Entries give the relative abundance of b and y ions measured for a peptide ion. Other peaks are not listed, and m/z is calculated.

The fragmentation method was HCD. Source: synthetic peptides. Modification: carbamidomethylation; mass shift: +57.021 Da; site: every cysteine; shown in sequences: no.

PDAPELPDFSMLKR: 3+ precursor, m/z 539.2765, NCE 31
"175.119","13" "y1+"
"213.087","73" "b2+"
"274.173","3" "y4++"
"284.124","41" "b3+"
"303.214","5" "y2+"
"317.689","7" "y5++"
"381.177","5" "b4+"
"391.223","19" "y6++"
"416.298","14" "y3+"
"448.737","3" "y7++"
"497.263","66" "y8++"
"510.219","39" "b5+"
"547.338","19" "y4+"
"553.805","18" "y9++"
"618.326","3" "y10++"
"623.304","31" "b6+"
"634.370","39" "y5+"
"666.853","44" "y11++"
"702.371","13" "y12++"
"759.885","5" "y13++"
"781.439","36" "y6+"
"835.383","10" "b8+"
"896.466","31" "y7+"
"993.519","100" "y8+"
"1106.603","9" "y9+"
"1235.645","5" "y10+"
"1332.698","1" "y11+"

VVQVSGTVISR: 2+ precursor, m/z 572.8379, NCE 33
"175.119","39" "y1+"
"199.144","17" "b2+"
"262.151","7" "y2+"
"327.203","38" "b3+"
"375.235","9" "y3+"
"474.303","8" "y4+"
"575.351","10" "y5+"
"632.373","22" "y6+"
"719.405","100" "y7+"
"818.473","59" "y8+"
"946.532","52" "y9+"

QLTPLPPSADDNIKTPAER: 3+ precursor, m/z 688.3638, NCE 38
"175.119","55" "y1+"
"242.150","27" "b2+"
"343.198","12" "b3+"
"472.251","40" "y4+"
"573.299","38" "y5+"
"658.826","10" "y12++"
"701.394","30" "y6+"
"707.352","41" "y13++"
"755.878","100" "y14++"
"928.521","19" "y8+"
"1043.548","7" "y9+"
"1229.612","9" "y11+"
"1316.644","14" "y12+"
"1413.697","26" "y13+"
"1510.750","9" "y14+"